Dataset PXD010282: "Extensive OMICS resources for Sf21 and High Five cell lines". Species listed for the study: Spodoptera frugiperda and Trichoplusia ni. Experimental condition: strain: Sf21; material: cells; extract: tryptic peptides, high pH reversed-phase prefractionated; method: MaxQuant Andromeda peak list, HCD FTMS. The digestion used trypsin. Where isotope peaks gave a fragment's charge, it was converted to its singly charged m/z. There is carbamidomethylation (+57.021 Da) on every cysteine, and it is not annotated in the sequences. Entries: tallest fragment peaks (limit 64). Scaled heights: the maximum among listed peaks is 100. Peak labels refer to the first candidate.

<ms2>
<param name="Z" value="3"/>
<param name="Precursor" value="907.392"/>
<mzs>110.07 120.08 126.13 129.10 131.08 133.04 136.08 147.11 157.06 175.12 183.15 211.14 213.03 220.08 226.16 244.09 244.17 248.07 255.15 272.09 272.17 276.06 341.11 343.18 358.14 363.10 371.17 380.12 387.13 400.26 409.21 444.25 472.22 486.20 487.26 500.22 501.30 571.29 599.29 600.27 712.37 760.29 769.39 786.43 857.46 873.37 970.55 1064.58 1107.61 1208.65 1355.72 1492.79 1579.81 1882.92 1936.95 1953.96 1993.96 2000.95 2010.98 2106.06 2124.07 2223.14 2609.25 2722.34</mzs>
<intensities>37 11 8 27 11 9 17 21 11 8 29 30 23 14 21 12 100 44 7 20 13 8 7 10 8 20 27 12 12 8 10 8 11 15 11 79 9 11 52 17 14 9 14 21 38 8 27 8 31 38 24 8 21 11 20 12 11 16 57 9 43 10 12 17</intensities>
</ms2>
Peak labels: 147.11 [y1+ +K]; 244.17 [y2+ +P]; 400.26 [y4+ +GV]; 501.30 [y5+ +T]; 2000.95 [y17+]; 248.07 [b2+ +SC]; 363.10 [b3+ +D]; 129.10 [y1-H2O+]; 226.16 [y2-H2O+]; 1064.58 [y10-CH4SO+]; 1936.95 [y17-CH4SO+]; 220.08 [a2+]; 358.14 [int(DQN)]; 760.29 [int(PMACHY)]; 110.07 [immonium H]; 120.08 [immonium F]; 133.04 [immonium C(cam)]; 136.08 [immonium Y]
Candidate sequences:
1. SCDQNDPMACHYLFGM[Oxidation]YLTGVPK (favoured)
2. SCDQNDPM[Oxidation]ACHYLFGMYLTGVPK (outside chance)
Observed mass: 2719.154 Da